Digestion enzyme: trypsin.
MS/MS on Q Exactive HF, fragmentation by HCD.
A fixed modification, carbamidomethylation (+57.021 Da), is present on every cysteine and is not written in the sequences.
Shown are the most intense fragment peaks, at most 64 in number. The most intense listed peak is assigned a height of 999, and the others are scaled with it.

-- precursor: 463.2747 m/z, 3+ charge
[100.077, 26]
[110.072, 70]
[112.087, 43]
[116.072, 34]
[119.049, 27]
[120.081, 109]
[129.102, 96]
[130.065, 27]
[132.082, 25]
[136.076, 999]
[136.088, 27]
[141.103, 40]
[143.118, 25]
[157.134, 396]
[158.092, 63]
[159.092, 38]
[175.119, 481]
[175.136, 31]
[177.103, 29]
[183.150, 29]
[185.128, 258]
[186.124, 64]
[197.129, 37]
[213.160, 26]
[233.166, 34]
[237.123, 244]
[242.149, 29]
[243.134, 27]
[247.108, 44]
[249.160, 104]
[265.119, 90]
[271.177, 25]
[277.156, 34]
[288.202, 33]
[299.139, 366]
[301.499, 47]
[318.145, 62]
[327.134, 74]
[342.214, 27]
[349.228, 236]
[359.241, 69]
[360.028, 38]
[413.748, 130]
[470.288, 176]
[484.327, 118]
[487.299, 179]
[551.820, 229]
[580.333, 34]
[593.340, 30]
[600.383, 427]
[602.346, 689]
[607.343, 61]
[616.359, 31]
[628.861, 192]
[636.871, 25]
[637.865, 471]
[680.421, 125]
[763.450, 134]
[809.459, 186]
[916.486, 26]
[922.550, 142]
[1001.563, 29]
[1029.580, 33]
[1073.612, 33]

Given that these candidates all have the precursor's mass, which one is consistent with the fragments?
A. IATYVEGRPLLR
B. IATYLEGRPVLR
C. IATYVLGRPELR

B, which is IATYLEGRPVLR. Matching b and y ions: 8 for A, 11 for B and 8 for C.

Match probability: 99%
Labelled peaks: y(1) 175.119, y(2) 288.202, y(4) 484.327, y(6)++ 349.228, y(7)++ 413.748, y(8)++ 470.288, y(9)++ 551.820, y(10)++ 602.346, y(11)++ 637.865, b(2) 185.128, b(11)++ 607.343, y(1)-NH3 158.092, y(2)-NH3 271.177, y(6)-NH3 680.421, y(7)-NH3 809.459, y(8)-NH3 922.550, y(10)-H2O++ 593.340, y(11)-H2O++ 628.861, a(2) 157.134, internal PV 197.129, internal VL 213.160, internal TY-CO 237.123, internal LE 243.134, internal TY-H2O 247.108, internal YL-CO 249.160, internal TY 265.119, internal YL 277.156, imm R-NH3 112.087, imm Y 136.076